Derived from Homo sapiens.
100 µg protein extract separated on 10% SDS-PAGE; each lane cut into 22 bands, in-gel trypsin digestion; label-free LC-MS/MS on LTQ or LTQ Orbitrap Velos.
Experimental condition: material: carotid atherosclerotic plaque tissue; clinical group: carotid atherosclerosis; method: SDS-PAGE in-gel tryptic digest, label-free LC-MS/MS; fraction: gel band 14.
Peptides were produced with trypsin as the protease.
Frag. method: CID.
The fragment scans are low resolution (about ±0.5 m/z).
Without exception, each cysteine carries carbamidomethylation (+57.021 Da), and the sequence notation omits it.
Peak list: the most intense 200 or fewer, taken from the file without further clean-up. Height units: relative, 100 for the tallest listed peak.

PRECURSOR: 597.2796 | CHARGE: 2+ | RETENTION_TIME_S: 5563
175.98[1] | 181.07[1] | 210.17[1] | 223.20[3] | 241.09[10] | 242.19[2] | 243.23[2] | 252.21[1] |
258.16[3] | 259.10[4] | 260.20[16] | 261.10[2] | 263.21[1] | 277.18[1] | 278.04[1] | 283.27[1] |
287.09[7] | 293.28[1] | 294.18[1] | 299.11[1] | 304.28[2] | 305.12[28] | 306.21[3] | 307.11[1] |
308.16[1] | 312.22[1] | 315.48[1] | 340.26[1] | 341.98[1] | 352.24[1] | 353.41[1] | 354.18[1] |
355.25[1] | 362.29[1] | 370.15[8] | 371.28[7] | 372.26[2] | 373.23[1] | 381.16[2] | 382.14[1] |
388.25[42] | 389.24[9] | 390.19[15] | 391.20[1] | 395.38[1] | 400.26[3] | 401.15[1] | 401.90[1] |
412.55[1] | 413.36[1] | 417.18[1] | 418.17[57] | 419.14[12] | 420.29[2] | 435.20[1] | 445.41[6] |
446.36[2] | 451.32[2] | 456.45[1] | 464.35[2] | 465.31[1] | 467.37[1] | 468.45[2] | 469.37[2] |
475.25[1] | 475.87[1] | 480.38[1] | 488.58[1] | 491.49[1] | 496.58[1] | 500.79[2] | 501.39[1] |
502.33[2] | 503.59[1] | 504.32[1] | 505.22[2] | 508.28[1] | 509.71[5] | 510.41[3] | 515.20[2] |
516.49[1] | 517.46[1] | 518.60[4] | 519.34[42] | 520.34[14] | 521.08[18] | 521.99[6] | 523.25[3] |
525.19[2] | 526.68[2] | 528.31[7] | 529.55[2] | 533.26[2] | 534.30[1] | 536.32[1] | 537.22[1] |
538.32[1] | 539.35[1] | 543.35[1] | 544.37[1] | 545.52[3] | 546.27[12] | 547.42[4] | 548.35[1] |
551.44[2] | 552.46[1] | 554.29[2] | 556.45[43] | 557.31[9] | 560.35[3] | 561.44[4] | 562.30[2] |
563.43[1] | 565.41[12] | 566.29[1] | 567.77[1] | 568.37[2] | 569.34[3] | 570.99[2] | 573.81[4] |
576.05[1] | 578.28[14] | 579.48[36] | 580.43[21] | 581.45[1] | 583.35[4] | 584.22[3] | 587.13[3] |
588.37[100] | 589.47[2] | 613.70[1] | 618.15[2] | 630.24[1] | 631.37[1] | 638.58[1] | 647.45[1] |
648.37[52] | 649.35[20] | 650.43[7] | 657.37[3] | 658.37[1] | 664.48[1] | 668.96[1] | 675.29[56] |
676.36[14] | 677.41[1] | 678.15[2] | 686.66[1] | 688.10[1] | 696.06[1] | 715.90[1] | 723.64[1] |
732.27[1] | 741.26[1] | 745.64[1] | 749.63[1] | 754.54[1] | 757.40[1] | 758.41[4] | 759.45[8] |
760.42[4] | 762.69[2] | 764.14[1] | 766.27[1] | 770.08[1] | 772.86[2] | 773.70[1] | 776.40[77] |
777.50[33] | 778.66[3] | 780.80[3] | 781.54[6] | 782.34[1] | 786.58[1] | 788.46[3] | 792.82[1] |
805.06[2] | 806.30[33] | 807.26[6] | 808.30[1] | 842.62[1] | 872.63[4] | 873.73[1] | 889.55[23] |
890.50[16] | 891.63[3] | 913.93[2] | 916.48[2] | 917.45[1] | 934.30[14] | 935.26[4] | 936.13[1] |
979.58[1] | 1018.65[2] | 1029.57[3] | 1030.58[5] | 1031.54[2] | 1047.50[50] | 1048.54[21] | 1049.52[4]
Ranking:
  (fo)-M(ox)ELQEMQLK (45%)
  (fo)-M(ox)EIQEMQLK (45%)
These differ only by I and L, which have the same mass.
Labelled peaks for the leading candidate: parent-H2O²⁺ = 588.37, y6 = 776.40, b3 = 418.17, b5 = 675.29, y5 = 648.37, b8 = 1047.50, y3 = 388.25, y4 = 519.34, y6 iso1 = 777.50, b6 = 806.30, b2 = 305.12, y7 = 889.55, b8 iso1 = 1048.54, y5 iso1 = 649.35, y7 iso1 = 890.50, y2 = 260.20, a3 = 390.19, b7 = 934.30, b5 iso1 = 676.36, y4 iso1 = 520.34, b4 = 546.27, b3 iso1 = 419.14, y3 iso1 = 389.24, y6-NH3 = 759.45, b4-H2O = 528.31, b2-H2O = 287.09, b6 iso1 = 807.26, b7 iso1 = 935.26, y6-H2O = 758.41, b4 iso1 = 547.42, y6-NH3 iso1 = 760.42, b3-H2O = 400.26, y4-NH3 = 502.33, b3-H2O iso1 = 401.15